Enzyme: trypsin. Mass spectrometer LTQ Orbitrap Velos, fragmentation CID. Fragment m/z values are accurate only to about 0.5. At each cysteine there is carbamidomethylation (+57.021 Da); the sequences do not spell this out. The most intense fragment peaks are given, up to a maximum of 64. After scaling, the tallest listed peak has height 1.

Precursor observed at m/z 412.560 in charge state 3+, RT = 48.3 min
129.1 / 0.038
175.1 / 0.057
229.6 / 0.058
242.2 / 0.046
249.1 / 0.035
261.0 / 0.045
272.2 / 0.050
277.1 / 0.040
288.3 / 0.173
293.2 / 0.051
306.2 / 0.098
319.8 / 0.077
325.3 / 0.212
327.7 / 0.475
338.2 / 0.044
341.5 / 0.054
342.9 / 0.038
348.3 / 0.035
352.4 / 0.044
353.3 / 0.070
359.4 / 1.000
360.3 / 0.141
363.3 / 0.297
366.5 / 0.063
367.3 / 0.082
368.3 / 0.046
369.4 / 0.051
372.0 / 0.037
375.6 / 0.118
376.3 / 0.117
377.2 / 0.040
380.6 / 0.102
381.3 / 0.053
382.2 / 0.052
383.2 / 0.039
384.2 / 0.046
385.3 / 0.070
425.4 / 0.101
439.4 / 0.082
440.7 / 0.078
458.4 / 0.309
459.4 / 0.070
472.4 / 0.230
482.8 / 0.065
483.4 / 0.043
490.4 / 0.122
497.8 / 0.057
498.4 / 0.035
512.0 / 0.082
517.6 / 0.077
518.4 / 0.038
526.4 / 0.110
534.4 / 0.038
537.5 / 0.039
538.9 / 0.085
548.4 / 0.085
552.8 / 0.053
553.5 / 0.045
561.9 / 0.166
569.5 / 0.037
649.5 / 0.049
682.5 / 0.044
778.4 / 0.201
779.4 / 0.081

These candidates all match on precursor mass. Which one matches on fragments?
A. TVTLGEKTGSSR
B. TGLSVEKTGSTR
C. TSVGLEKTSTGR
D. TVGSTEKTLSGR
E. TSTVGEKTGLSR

Final answer: B, TGLSVEKTGSTR. A count of matched b and y ions gives 4 for A, 12 for B, 7 for C, 4 for D and 3 for E.

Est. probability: 0.95
Fragment matches: 175.1: y1 | 272.2: b3 | 325.3: y6++ | 359.4: b4 | 360.3: b4 iso1 | 363.3: y3 | 439.4: y8++ | 458.4: b5 | 459.4: b5 iso1 | 649.5: y6 | 778.4: y7 | 779.4: y7 iso1